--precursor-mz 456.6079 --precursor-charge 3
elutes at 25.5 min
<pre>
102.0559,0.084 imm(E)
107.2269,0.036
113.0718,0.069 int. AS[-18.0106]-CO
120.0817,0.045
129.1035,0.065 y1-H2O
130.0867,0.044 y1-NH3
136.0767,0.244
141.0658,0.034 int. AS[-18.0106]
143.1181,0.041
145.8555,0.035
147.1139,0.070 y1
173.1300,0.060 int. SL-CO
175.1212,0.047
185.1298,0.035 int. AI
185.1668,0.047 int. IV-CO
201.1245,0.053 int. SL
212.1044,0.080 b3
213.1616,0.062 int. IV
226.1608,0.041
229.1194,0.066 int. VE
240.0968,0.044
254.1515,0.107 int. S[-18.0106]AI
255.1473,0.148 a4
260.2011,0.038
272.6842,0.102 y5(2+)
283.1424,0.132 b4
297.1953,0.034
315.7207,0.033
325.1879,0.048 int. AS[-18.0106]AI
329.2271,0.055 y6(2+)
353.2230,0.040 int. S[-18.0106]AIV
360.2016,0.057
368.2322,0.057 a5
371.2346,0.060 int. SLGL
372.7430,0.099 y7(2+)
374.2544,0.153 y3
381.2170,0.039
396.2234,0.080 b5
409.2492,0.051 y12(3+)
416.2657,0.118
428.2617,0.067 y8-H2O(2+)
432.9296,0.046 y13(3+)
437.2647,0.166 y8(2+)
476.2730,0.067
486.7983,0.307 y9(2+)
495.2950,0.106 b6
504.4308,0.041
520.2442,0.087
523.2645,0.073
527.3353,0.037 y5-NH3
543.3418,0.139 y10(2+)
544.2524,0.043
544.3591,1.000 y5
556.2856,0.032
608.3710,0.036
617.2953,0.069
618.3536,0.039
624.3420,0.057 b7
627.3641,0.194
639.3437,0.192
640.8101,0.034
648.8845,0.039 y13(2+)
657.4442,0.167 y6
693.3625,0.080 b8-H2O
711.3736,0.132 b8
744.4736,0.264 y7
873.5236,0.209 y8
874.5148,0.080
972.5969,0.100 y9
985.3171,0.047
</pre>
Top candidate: AAS[-18.0106]AIVESLGLARK, 85%
Formula: C60H106N18O18
Monoisotopic mass: 1366.7932 Da
Matched intensity: 72%
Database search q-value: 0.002
Source protein: Threonine synthase (thrC, A0A4P6I2E1)
Measured neutral mass: 1366.802 Da
Order not fixed by the main ion series: G10-L11, A12-R13

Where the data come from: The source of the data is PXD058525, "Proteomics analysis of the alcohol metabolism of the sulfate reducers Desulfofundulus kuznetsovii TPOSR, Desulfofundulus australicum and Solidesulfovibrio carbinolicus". The sample: material: cells; genotype: wild type; treatment: electron donor: ethanol; dose: 20 mM; medium: sulfate basal medium with cobalt and vitamin B12; time: mid-exponential phase. The proteins underwent trypsin digestion. Recorded with HCD fragmentation (instrument: Orbitrap Exploris 480).